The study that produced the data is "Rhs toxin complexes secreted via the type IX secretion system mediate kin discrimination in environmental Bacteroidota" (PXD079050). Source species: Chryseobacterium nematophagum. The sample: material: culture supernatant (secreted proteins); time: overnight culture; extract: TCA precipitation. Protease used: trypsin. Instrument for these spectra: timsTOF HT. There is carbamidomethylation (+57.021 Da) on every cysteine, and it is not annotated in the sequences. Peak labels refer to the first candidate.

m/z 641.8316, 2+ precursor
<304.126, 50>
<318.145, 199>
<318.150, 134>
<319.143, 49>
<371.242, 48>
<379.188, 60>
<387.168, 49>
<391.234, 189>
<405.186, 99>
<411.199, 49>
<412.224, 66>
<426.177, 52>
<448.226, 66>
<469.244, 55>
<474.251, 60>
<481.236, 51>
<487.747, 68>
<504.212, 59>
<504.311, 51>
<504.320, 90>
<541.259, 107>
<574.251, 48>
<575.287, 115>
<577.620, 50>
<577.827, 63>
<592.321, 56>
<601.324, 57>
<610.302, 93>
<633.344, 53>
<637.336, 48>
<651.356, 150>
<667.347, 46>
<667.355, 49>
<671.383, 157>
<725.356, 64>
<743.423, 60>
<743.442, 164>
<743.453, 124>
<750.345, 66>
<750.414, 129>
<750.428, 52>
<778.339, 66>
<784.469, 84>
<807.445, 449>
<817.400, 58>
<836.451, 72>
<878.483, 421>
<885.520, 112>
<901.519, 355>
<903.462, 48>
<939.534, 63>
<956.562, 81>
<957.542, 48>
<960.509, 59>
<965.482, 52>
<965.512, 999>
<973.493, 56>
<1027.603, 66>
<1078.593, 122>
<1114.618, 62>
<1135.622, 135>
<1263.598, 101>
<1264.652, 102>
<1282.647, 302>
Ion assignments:
m/z 391.234: y3
m/z 504.320: y4
m/z 651.356: y5
m/z 750.428: y6
m/z 807.445: y7
m/z 878.483: y8
m/z 965.512: y9
m/z 1078.593: y10
m/z 1135.622: y11
m/z 318.150: b3
m/z 405.186: b4
m/z 743.442: y7-CH4SO
m/z 901.519: y9-CH4SO
m/z 474.251: y9-H2O^2+
m/z 387.168: b4-H2O
m/z 412.224: b5-CH4SO
m/z 469.244: b6-CH4SO
Best candidate: M(ox)GISAGVM(ox)LPFK, 99%
PTMs: oxidation on M1 and oxidation on M8
Monoisotopic mass: 1281.6461 Da
Mass error: +2.0 ppm
Intensity explained: 50%
Bond coverage: 9 of 11
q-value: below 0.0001
Stretches of unproven order: P10-K12